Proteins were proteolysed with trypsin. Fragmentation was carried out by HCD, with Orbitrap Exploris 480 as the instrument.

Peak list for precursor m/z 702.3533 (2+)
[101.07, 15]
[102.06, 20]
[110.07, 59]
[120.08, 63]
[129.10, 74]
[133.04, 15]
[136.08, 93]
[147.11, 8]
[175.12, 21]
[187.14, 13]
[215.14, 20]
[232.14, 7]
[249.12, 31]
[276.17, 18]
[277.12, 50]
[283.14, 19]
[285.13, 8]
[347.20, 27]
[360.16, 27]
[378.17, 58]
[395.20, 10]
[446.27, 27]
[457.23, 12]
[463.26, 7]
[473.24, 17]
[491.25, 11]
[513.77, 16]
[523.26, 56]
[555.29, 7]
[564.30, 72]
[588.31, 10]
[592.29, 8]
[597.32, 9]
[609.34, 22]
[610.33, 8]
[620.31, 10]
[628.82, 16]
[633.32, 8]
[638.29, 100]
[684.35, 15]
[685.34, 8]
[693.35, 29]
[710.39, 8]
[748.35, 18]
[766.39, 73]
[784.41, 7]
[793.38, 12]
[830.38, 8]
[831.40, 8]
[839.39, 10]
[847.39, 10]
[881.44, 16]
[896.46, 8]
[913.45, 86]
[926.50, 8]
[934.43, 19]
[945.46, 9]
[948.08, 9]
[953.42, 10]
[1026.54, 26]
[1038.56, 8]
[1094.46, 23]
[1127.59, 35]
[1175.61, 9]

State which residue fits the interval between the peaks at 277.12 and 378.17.
Measured gap 101.05 versus residue mass 101.05: a match to threonine (T).

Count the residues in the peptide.
It has 11 residues.

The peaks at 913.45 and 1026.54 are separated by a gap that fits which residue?
A difference of 113.09 is observed; it matches leucine or isoleucine (L/I), residue mass 113.08.

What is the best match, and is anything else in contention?
FETLFKN[Deamidated]QYGR, almost certain, 99%

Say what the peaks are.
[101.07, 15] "imm. Q"
[102.06, 20] "imm. E"
[110.07, 59] "unknown"
[120.08, 63] "imm. F"
[129.10, 74] "unknown"
[133.04, 15] "unknown"
[136.08, 93] "imm. Y"
[147.11, 8] "unknown"
[175.12, 21] "y(1)"
[187.14, 13] "internal-TL-28"
[215.14, 20] "internal-TL"
[232.14, 7] "y(2)"
[249.12, 31] "a(2)"
[276.17, 18] "internal-FK"
[277.12, 50] "b(2)"
[283.14, 19] "unknown"
[285.13, 8] "unknown"
[347.20, 27] "unknown"
[360.16, 27] "b(3)-18"
[378.17, 58] "b(3)"
[395.20, 10] "y(3)"
[446.27, 27] "unknown"
[457.23, 12] "y(7)(2+)"
[463.26, 7] "a(4)"
[473.24, 17] "b(4)-18"
[491.25, 11] "b(4)"
[513.77, 16] "y(8)(2+)"
[523.26, 56] "y(4)"
[555.29, 7] "y(9)-18(2+)"
[564.30, 72] "y(9)(2+)"
[588.31, 10] "unknown"
[592.29, 8] "unknown"
[597.32, 9] "unknown"
[609.34, 22] "unknown"
[610.33, 8] "unknown"
[620.31, 10] "b(5)-18"
[628.82, 16] "y(10)(2+)"
[633.32, 8] "unknown"
[638.29, 100] "y(5)"
[684.35, 15] "unknown"
[685.34, 8] "unknown"
[693.35, 29] "prec-18(2+)"
[710.39, 8] "unknown"
[748.35, 18] "unknown"
[766.39, 73] "y(6)"
[784.41, 7] "unknown"
[793.38, 12] "unknown"
[830.38, 8] "unknown"
[831.40, 8] "unknown"
[839.39, 10] "unknown"
[847.39, 10] "unknown"
[881.44, 16] "b(7)"
[896.46, 8] "unknown"
[913.45, 86] "y(7)"
[926.50, 8] "unknown"
[934.43, 19] "unknown"
[945.46, 9] "unknown"
[948.08, 9] "unknown"
[953.42, 10] "unknown"
[1026.54, 26] "y(8)"
[1038.56, 8] "unknown"
[1094.46, 23] "unknown"
[1127.59, 35] "y(9)"
[1175.61, 9] "unknown"

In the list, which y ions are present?
y1, y2, y3, y4, y5, y6, y7, y8, y9 and y10.

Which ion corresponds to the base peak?
The signal at m/z 638.29 is annotated y(5): the last 5 residues (NQYGR), charge 1+.

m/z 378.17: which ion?
What appears at m/z 378.17 is b(3), namely the first 3 residues (FET), charge 1+.